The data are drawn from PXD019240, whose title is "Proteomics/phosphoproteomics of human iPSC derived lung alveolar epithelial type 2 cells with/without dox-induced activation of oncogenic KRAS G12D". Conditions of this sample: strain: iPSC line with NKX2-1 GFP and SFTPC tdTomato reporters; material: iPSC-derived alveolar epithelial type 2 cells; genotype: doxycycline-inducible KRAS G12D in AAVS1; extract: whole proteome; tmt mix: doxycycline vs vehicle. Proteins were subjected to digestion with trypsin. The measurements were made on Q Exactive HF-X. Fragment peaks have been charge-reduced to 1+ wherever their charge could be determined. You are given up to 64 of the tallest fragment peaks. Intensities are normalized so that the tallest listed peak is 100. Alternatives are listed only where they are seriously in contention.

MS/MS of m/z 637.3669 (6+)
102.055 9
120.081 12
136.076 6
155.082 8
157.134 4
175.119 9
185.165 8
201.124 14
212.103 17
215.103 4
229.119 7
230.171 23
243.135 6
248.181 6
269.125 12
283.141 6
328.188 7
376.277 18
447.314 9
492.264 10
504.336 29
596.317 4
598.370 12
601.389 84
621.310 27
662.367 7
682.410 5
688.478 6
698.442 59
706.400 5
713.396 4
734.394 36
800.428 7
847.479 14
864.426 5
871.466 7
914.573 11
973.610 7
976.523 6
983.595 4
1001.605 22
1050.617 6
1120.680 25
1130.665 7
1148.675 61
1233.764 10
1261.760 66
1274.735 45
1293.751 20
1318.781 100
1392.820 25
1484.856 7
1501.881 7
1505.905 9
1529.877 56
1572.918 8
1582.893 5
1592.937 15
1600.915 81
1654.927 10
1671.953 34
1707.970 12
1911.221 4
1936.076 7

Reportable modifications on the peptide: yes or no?
Yes, modified as follows: a TMT 6/10/11-plex tag on the N-terminus, a TMT 6/10/11-plex tag on K1 and a TMT 6/10/11-plex tag on K31.

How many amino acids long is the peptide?
31 amino acid residues.

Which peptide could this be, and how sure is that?
[TMT6plex]-K[TMT6plex]TPESFLGPNAALVDLDSLVSRPGPTPPGAK[TMT6plex]
Reliability: confident

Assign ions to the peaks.
376.277: y1; 447.314: y2; 504.336: y3; 601.389: y4; 698.442: y5; 1050.617: y9; 1293.751: y11; 1392.820: y12; 1505.905: y13; 1592.937: y14; 1707.970: y15; 1936.076: y17; 688.478: b2; 914.573: b4; 1001.605: b5; 1148.675: b6; 1261.760: b7; 1318.781: b8; 1529.877: b10; 1600.915: b11; 1671.953: b12; 983.595: b5-H2O; 1130.665: b6-H2O; 1582.893: b11-H2O; 1654.927: b12-NH3; 973.610: a5; 1120.680: a6; 1233.764: a7; 1501.881: a10; 1572.918: a11; 155.082: internal-GP; 201.124: internal-SL; 212.103: internal-PN; 215.103: internal-VD; 229.119: internal-DL; 269.125: internal-GPN; 283.141: internal-PNA; 328.188: internal-LVD; 102.055: imm(E); 120.081: imm(F); 230.171: whole tag